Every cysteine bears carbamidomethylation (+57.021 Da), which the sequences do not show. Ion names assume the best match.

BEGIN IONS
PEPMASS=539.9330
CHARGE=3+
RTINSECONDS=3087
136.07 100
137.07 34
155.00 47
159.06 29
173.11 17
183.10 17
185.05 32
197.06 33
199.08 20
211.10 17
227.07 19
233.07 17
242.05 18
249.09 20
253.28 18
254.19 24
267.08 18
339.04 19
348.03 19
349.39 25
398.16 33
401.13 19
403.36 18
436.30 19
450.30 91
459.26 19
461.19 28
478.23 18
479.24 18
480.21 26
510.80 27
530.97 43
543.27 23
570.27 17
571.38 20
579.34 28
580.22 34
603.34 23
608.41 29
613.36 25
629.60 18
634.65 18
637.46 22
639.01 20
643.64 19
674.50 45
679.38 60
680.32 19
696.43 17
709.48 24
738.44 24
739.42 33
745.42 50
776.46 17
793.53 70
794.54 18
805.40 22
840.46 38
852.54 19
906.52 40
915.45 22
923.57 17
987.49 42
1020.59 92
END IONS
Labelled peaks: 155.00 -> y1 +K[Label:13C(6)15N(2)], 254.19 -> y2 +V, 450.30 -> y4 +PV, 613.36 -> y5 +Y, 923.57 -> y7 +YF, 1020.59 -> y8 +P, 510.80 -> y8^2, 579.34 -> y9^2 +H, 709.48 -> y11^2 +ME, 461.19 -> b4, 348.03 -> b6^2 +HP, 183.10 -> b2-18, 580.22 -> b5-18, 173.11 -> a2, 136.07 -> imm Y
Possible sequences:
* EAMEHPYFYPVVK[Label:13C(6)15N(2)] (0.99)
Modified residues: a heavy SILAC label on K13; Chemical formula: C71[13C]6H108N14[15N]2O20S; Matched intensity: 32%; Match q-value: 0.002; Protein match: Casein kinase II subunit alpha' (CSNK2A2, P19784); Neutral mass: 1616.777 Da

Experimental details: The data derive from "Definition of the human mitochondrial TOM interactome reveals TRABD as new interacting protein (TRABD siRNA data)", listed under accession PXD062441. The sample analysed here came from Homo sapiens. The sample: strain: HEK293 Flp-In T-REx; material: whole cell lysate; medium: SILAC DMEM high glucose with 10% dialyzed FBS; time: 72 h after siRNA transfection; silac mix: TRABD siRNA versus non-targeting siRNA. The sample was digested using trypsin. Acquisition: HCD on Orbitrap Ascend. Expect fragment mass errors of up to 0.5 m/z.